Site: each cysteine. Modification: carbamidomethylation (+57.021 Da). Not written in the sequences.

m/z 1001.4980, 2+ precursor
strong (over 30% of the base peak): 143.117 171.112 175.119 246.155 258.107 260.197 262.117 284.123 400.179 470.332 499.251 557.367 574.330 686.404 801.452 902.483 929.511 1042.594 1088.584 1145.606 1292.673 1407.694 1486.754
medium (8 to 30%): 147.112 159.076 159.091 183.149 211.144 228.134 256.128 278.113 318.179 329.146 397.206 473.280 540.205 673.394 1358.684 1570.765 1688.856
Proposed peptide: AVFNYDFGSVTDESPIIK (firm, 99%)
Chemical formula: C92H136N20O30
Precursor error: +4.2 ppm
Explained intensity: 56%
Protein's organism: Phaeodactylum tricornutum
Fragment ions: 147.11 = y1 +K, 260.20 = y2 +I, 470.33 = y4 +PI, 557.37 = y5 +S, 686.40 = y6 +E, 902.48 = y8 +TD, 1088.58 = y10 +SV, 1145.61 = y11 +G, 1292.67 = y12 +F, 1407.69 = y13 +D, 1570.77 = y14 +Y, 171.11 = b2 +AV, 318.18 = b3 +F, 143.12 = a2, 183.15 = internal PI-CO, 211.14 = internal PI, 262.12 = internal FN, 278.11 = internal NY, 540.21 = internal FNYD

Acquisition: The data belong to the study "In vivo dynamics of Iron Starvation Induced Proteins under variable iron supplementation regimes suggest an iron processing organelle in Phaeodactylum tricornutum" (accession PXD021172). Species of origin: Phaeodactylum tricornutum. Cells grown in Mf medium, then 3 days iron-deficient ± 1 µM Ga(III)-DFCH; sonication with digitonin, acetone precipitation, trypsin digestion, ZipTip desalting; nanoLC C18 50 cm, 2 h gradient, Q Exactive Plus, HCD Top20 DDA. The sample: material: cells. Enzyme used for proteolysis: trypsin. The peptides were measured on Q Exactive Plus.